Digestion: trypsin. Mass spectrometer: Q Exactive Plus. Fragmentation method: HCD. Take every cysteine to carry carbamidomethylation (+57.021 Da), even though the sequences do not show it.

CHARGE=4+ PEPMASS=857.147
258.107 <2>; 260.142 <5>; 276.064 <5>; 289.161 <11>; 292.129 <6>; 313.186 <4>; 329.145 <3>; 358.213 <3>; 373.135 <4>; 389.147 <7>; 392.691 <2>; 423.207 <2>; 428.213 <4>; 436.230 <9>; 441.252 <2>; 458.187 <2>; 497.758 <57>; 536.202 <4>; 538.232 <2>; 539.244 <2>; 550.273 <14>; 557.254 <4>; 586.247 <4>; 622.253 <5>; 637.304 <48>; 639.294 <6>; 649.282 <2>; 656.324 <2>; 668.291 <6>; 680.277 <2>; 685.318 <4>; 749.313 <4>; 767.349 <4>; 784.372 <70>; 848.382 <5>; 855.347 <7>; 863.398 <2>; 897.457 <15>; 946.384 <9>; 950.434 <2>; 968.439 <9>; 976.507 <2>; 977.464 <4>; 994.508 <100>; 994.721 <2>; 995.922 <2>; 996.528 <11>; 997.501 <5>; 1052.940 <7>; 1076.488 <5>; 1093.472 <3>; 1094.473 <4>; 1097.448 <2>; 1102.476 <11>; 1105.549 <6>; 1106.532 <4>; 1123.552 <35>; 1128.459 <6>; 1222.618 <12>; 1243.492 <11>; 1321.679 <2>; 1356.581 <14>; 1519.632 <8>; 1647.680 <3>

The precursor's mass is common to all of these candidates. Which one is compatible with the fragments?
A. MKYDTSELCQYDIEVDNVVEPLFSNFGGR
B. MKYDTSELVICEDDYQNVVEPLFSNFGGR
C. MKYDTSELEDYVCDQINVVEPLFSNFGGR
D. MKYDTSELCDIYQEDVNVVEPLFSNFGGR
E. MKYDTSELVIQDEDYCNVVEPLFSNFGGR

Option D.

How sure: very strong
Marked peaks: y3+ at 289.161; y4+ at 436.230; y5+ at 550.273; y6+ at 637.304; y7+ at 784.372; y7++ at 392.691; y8+ at 897.457; y9+ at 994.508; y9++ at 497.758; y10+ at 1123.552; y11+ at 1222.618; y12+ at 1321.679; b2+ at 260.142; b3+ at 423.207; b4+ at 538.232; b7+ at 855.347; b8+ at 968.439; b9+ at 1128.459; b10+ at 1243.492; b10++ at 622.253; b11+ at 1356.581; b12+ at 1519.632; b15++ at 946.384; b16++ at 995.922; b17++ at 1052.940; b18++ at 1102.476; y7-NH3+ at 767.349; y9-H2O+ at 976.507; y10-H2O+ at 1105.549; y10-NH3+ at 1106.532; b8-H2O+ at 950.434; b18-H2O++ at 1093.472; QE internal at 258.107; CD internal at 276.064; YQ internal at 292.129; VNV internal at 313.186; DVN internal at 329.145; PLF internal at 358.213; QED internal at 373.135; LCD internal at 389.147; DVNV internal at 428.213; EDVN internal at 458.187